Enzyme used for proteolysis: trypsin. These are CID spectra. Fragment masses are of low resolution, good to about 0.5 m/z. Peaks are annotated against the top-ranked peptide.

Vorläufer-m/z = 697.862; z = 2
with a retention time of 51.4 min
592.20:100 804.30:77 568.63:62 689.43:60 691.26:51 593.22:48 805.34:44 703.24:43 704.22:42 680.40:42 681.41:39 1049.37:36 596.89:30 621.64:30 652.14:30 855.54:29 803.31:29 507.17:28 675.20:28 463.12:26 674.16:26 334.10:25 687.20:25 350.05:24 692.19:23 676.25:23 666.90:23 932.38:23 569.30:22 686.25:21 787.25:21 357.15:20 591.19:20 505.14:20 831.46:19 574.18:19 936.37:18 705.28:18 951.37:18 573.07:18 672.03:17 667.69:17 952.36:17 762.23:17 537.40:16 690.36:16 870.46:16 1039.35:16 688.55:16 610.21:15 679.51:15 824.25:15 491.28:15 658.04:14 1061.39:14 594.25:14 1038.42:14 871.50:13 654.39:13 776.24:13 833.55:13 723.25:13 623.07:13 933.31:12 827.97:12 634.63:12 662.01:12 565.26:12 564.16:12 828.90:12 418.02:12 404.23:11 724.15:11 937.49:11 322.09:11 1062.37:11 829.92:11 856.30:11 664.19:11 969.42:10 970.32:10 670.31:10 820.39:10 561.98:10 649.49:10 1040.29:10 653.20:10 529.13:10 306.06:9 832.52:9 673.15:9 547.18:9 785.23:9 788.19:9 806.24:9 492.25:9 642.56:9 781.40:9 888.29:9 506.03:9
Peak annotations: y4 (404.23) | y5 +T (505.14) | y6 +S (592.20) | y7 +V (691.26) | y8 +L (804.30) | y9 +F (951.37) | y10 +S (1038.42) | b4 (357.15) | b6 +SF (591.19) | b8 +LV (803.31) | b6-H2O (573.07) | b7-H2O (686.25) | y6-H2O or b6-NH3 (574.18) | y5 13C (506.03) | y6 13C (593.22) | y7 13C (692.19) | y8 13C (805.34)
Peptide call: LGADSFLVSTDAAK
Confidence in the match: 99%
Formula: C61H99N15O22
Calculated mass: 1393.7089 Da
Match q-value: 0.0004
Observed mass: 1393.709 Da
Order not fixed by the main ion series: L1-D4, D11-K14